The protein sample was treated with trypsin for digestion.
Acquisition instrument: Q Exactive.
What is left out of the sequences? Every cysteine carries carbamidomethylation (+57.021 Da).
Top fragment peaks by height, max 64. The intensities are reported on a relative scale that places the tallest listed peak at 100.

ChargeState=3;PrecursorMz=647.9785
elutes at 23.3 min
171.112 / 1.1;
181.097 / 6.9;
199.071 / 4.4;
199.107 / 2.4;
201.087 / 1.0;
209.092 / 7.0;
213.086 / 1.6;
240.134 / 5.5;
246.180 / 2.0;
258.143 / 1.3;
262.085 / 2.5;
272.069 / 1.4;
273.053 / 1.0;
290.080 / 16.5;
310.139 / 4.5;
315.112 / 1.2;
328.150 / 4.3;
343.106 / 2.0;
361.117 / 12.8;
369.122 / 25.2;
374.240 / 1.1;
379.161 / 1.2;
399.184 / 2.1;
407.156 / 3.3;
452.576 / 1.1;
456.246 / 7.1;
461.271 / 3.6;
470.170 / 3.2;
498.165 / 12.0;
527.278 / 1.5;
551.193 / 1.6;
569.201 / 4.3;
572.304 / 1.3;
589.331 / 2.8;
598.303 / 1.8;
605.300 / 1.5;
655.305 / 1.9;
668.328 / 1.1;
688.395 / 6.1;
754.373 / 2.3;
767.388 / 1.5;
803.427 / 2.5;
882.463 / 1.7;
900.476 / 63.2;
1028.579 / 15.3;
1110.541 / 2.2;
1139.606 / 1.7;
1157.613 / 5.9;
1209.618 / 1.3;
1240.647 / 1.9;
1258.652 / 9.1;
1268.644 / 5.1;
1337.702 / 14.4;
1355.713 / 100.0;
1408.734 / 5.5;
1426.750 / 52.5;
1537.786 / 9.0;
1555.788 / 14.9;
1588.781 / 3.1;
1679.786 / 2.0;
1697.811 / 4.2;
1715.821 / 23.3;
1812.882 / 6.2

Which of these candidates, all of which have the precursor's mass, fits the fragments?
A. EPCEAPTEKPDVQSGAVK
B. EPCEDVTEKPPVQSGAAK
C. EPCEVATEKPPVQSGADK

A, i.e. EPCEAPTEKPDVQSGAVK.

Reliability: 99%
Assignments: 171.112 int(AV) | 199.107 a2 | 201.087 int(EA) | 209.092 b2-H2O | 213.086 int(PD) | 240.134 int(EK-H2O) | 246.180 y2 | 258.143 int(EK) | 262.085 int(CE-CO) | 272.069 int(CE-H2O) | 290.080 int(CE) | 310.139 int(PTE-H2O) | 328.150 int(PTE) | 343.106 int(CEA-H2O) | 361.117 int(CEA) | 369.122 b3-H2O | 374.240 y4 | 399.184 int(EAPT) | 456.246 int(PTEK) | 461.271 y5 | 498.165 b4-H2O | 569.201 b5-H2O | 572.304 y6-NH3 | 589.331 y6 | 668.328 int(PTEKPD) | 688.395 y7 | 803.427 y8 | 882.463 y9-H2O | 900.476 y9 | 1028.579 y10 | 1139.606 y11-H2O | 1157.613 y11 | 1240.647 y12-H2O | 1258.652 y12 | 1337.702 y13-H2O | 1355.713 y13 | 1408.734 y14-H2O | 1426.750 y14 | 1537.786 y15-H2O | 1555.788 y15 | 1697.811 y16-H2O | 1715.821 y16 | 1812.882 y17